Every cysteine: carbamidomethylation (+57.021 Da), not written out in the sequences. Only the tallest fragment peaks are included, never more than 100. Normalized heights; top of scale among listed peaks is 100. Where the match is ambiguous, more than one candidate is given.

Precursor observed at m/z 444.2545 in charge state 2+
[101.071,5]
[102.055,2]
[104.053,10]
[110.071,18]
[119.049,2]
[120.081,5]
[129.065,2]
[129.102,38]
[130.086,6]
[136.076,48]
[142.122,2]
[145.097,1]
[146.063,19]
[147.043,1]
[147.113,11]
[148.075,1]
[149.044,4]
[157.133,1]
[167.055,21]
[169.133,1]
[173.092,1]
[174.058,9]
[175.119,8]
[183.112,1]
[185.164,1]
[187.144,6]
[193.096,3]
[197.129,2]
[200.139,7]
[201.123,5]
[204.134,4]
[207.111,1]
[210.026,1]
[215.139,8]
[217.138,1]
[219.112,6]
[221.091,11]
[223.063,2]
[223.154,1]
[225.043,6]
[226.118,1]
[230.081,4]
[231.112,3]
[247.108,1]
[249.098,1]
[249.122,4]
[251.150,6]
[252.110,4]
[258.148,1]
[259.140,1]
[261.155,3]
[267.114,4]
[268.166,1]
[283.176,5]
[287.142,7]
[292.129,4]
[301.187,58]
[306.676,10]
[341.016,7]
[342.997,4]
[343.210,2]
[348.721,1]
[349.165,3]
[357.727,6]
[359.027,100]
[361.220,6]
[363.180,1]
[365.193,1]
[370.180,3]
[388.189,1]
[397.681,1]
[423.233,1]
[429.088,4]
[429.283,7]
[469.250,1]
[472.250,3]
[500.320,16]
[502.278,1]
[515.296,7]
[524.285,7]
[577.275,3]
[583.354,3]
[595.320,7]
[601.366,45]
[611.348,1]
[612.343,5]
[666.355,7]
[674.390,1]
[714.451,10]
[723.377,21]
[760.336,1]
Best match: [+42.0106]-MITAKPGK (confident)
Molecular formula: C39H70N10O11S
Monoisotopic mass: 886.4946 Da
Error: -0.2 ppm
Share of listed intensity explained: 38%
Protein: Interferon-inducible double-stranded RNA-dependent protein kinase activator A (PRKRA, O75569)
Position in protein: 26-33
Organism: Homo sapiens
Neutral mass: 886.494 Da
Order taken from the database: none
Assignments: Imm-M 104.053, y(1)-H2O 129.102, y(1)-NH3 130.086, a(1) 146.063, y(1) 147.113, b(1) 174.058, y(2) 204.134, y(3)-H2O 283.176, b(2) 287.142, y(3) 301.187, y(7)-H2O 2+ 348.721, y(7) 2+ 357.727, b(3)-H2O 370.180, b(3) 388.189, y(4) 429.283, y(5) 500.320, y(6)-H2O 583.354, y(6) 601.366, y(7) 714.451

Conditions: Source species: Homo sapiens. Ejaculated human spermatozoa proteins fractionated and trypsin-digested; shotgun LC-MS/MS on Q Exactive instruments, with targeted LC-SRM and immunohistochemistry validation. Experimental condition: material: ejaculated spermatozoa. Protease for the digest: trypsin. The method of fragmentation was HCD.